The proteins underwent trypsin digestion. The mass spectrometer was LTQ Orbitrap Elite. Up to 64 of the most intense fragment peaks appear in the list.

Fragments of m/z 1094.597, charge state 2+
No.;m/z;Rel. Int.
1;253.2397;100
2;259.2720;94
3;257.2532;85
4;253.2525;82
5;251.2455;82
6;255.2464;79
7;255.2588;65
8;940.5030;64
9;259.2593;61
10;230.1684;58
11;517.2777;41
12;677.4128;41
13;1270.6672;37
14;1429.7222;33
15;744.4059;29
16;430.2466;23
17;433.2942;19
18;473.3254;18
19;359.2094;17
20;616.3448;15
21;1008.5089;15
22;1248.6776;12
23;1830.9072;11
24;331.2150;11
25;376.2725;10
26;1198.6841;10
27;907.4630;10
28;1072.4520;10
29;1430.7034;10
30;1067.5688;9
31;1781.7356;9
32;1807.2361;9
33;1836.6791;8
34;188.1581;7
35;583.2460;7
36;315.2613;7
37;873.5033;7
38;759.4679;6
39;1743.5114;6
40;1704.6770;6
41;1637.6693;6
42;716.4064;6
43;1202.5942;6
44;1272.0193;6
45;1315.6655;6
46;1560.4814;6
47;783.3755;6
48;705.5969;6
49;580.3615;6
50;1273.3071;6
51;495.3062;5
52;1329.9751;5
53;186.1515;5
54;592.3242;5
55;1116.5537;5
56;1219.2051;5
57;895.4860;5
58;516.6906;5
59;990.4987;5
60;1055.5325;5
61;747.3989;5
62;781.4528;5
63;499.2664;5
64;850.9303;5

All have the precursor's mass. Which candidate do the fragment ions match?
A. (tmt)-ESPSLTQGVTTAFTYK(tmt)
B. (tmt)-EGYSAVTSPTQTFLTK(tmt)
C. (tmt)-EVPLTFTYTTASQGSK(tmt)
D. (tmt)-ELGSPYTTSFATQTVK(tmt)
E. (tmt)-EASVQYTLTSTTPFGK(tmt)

(tmt)-EASVQYTLTSTTPFGK(tmt), option E.

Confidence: strong, 90%
Matched peaks: 230.1684 whole tag, 517.2777 b3, 677.4128 y4, 744.4059 b5, 430.2466 b2, 433.2942 y2, 359.2094 b1, 616.3448 b4, 1008.5089 b7, 331.2150 a1, 376.2725 y1, 907.4630 b6, 716.4064 a5, 580.3615 y3, 990.4987 b7-H2O, 499.2664 b3-H2O